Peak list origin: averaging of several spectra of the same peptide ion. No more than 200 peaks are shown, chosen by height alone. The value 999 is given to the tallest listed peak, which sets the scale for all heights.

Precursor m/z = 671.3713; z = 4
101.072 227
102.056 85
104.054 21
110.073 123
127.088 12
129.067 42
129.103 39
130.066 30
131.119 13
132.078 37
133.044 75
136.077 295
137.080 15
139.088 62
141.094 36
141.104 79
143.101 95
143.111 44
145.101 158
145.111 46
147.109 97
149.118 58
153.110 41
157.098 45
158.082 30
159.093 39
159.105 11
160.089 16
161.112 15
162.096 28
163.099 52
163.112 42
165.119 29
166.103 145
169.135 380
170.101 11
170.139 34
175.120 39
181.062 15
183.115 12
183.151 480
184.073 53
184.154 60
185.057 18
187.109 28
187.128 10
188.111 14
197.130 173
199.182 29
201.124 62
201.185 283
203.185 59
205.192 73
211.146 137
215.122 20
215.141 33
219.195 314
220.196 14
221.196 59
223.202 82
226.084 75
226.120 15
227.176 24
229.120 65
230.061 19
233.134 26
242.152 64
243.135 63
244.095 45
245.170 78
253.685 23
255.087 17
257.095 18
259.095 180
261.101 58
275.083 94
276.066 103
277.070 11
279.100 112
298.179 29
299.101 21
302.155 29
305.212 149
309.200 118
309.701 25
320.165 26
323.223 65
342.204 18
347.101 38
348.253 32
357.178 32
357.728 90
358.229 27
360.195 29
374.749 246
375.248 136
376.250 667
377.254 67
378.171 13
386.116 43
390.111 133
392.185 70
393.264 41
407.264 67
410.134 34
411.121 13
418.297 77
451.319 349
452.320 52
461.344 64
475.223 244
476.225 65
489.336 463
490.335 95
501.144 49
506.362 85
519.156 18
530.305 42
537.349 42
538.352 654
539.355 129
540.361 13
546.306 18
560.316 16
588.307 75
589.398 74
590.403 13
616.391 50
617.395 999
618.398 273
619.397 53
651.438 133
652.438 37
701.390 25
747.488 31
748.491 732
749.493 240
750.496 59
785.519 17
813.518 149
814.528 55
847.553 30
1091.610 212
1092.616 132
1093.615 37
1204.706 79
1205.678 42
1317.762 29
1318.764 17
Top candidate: [iTRAQ8plex]-ALQPVYDLLENC[Carbamidomethyl]DVPISK[iTRAQ8plex] (prob. 99%)
Modified residues: an iTRAQ 8-plex tag on the N-terminus, carbamidomethylation on C12 and an iTRAQ 8-plex tag on K18
Molecular formula: C106[13C]14H196N28[15N]2O36S
Backbone bonds with an ion: 10 of 17
Interpreted peaks:
m/z 101.072: imm(Q)
m/z 102.056: imm(E)
m/z 133.044: imm(C(cam))
m/z 136.077: imm(Y)
m/z 137.080: imm(Y) 13C
m/z 169.135: internal PV-CO
m/z 170.139: internal PV-CO 13C
m/z 183.115: internal IS-H2O
m/z 183.151: internal PI-CO
m/z 184.154: internal PI-CO 13C
m/z 197.130: internal PV
m/z 199.182: internal LL-CO
m/z 201.124: internal IS
m/z 211.146: internal PI
m/z 215.141: internal LE-CO
m/z 226.084: internal EN-H2O
m/z 226.120: internal QP
m/z 227.176: internal LL
m/z 229.120: internal DL
m/z 242.152: internal LQ
m/z 243.135: internal LE
m/z 244.095: internal EN
m/z 275.083: internal NC[Carbamidomethyl]
m/z 276.066: internal C[Carbamidomethyl]D
m/z 277.070: internal C[Carbamidomethyl]D 13C
m/z 279.100: internal YD
m/z 298.179: internal PIS
m/z 305.212: intact tag
m/z 342.204: internal DLL
m/z 348.253: a1+
m/z 357.178: internal LEN
m/z 360.195: internal PVY
m/z 374.749: y4++
m/z 375.248: y4++ 13C
m/z 376.250: b1+
m/z 377.254: b1+ 13C
m/z 378.171: internal VYD
m/z 390.111: internal NC[Carbamidomethyl]D
m/z 392.185: internal YDL
m/z 451.319: y1+
m/z 452.320: y1+ 13C
m/z 461.344: a2+
m/z 475.223: internal PVYD
m/z 476.225: internal PVYD 13C
m/z 489.336: b2+
m/z 490.335: b2+ 13C
m/z 519.156: internal ENC[Carbamidomethyl]D
m/z 538.352: y2+
m/z 539.355: y2+ 13C
m/z 540.361: y2+ 13C2
m/z 588.307: internal PVYDL
m/z 589.398: a3+
m/z 590.403: a3+ 13C
m/z 617.395: b3+
m/z 618.398: b3+ 13C
m/z 619.397: b3+ 13C2
m/z 651.438: y3+
m/z 652.438: y3+ 13C
m/z 701.390: internal PVYDLL
m/z 748.491: y4+
m/z 749.493: y4+ 13C
m/z 750.496: y4+ 13C2
m/z 785.519: a5+
m/z 813.518: b5+
m/z 814.528: b5+ 13C
m/z 847.553: y5+
m/z 1091.610: b7+
m/z 1092.616: b7+ 13C
m/z 1093.615: b7+ 13C2

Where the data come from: The sample analysed here came from Escherichia coli. Fragmentation used: HCD.